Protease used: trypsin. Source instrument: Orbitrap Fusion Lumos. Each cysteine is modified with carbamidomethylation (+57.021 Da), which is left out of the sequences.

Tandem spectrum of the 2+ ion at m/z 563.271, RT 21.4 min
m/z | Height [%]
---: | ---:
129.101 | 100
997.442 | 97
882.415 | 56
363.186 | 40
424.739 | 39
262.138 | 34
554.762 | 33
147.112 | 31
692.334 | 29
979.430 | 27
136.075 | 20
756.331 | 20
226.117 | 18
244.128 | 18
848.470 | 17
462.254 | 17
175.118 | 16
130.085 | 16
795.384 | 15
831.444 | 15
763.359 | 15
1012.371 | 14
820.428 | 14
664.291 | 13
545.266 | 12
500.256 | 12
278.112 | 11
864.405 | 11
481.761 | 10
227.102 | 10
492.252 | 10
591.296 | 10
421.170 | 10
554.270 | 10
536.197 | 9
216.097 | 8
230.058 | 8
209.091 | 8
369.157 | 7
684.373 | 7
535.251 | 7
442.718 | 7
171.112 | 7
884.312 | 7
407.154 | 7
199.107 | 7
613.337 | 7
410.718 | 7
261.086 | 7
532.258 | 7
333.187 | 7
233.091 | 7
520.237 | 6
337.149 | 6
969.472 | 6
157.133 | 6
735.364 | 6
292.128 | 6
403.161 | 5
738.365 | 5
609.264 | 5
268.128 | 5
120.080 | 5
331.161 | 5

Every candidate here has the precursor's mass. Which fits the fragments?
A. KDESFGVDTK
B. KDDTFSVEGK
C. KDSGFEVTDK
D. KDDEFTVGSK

C fits best. Ion types: b and y; matched: 9 for A, 5 for B, 17 for C and 5 for D.

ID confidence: confident
Peak assignments:
imm. F: 120.08
y_1-H2O: 129.10
y_1-NH3: 130.09
y_1: 147.11
b_2-H2O: 226.12
b_2-NH3: 227.10
b_2: 244.13
y_2: 262.14
b_5++: 268.13
internal SGF: 292.13
b_3: 331.16
y_3: 363.19
internal DSGF: 407.15
internal SGFE: 421.17
y_4: 462.25
b_5: 535.25
precursor-H2O++: 554.27
precursor-NH3++: 554.76
y_5: 591.30
b_6: 664.29
a_7: 735.36
y_6: 738.37
b_7: 763.36
y_7: 795.38
b_8: 864.41
y_8: 882.42
b_9: 979.43
y_9: 997.44